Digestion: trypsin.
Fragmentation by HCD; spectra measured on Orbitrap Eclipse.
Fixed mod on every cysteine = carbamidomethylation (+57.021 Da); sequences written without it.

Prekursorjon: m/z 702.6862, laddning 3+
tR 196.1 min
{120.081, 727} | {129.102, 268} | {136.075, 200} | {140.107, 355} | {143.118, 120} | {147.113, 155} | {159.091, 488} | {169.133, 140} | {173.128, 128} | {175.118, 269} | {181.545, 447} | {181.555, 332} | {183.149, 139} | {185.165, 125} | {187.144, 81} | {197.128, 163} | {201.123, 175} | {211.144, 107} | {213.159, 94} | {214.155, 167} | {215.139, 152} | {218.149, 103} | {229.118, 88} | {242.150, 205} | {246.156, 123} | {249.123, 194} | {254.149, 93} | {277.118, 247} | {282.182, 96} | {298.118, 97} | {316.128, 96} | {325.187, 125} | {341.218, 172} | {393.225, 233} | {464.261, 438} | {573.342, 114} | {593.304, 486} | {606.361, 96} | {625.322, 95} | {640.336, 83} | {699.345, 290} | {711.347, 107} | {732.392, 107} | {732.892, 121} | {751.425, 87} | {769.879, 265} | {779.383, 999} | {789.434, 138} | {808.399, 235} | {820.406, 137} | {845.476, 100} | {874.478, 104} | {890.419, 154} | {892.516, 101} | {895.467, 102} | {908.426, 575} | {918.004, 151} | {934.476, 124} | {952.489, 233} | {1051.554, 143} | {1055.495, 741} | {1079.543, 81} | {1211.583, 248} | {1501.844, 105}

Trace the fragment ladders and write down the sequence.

Given a precursor m/z of 702.6862 and a charge of 3+, the neutral mass equals 2105.037 Da.

Starting from water plus a proton (19.018), the y series reads from the C-terminus:
y1 175.118: +156.100 = R
y2 246.156: +71.038 = A
y3 393.225: +147.069 = F
y4 464.261: +71.036 = A
y5 593.304: +129.043 = E
y6 779.383: +186.079 = W
y7 908.426: +129.043 = E
y8 1055.495: +147.069 = F
y? 1211.583: +156.088 = a mass that would fit R, or G + V
Intact peptide (MH+) less the final y ion: 894.46 = a gap, not read here

b ions read from the N-terminal end; the starting point is a proton (1.007):
b2 242.150: +241.143 = a mass that would fit L/I + Q
b3 341.218: +99.068 = V
b? 699.345: +358.127 = a gap, not read here
b? 895.467: +196.122 = a mass that would fit P + V
b? 952.489: +57.022 = G
b? 1051.554: +99.065 = V

Combined: {241.143}V{358.127}{196.122}GVFEWEAFAR. These steps give only the mass of each gap.

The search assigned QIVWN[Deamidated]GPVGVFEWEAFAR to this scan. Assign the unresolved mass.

241.143: QI, 241.143 by calculation
358.127: WN[Deamidated]G, 358.128 by calculation
196.122: PV, 196.121 by calculation
The whole peptide comes to 2105.037 Da, against 2105.037 measured.

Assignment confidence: 95%
Assigned peaks: 120.081 immonium F | 159.091 immonium W | 169.133 internal-PV-CO | 175.118 y1 | 185.165 internal-IV-CO | 197.128 internal-PV | 213.159 internal-IV | 214.155 a2 | 242.150 b2 | 246.156 y2 | 249.123 internal-FE-CO | 254.149 internal-GPV | 277.118 internal-FE | 298.118 internal-EW-H2O | 316.128 internal-EW | 341.218 b3 | 393.225 y3 | 464.261 y4 | 593.304 y5 | 699.345 b6 | 779.383 y6 | 890.419 y7-H2O | 895.467 b8 | 908.426 y7 | 934.476 b9-H2O | 952.489 b9 | 1051.554 b10 | 1055.495 y8 | 1211.583 y10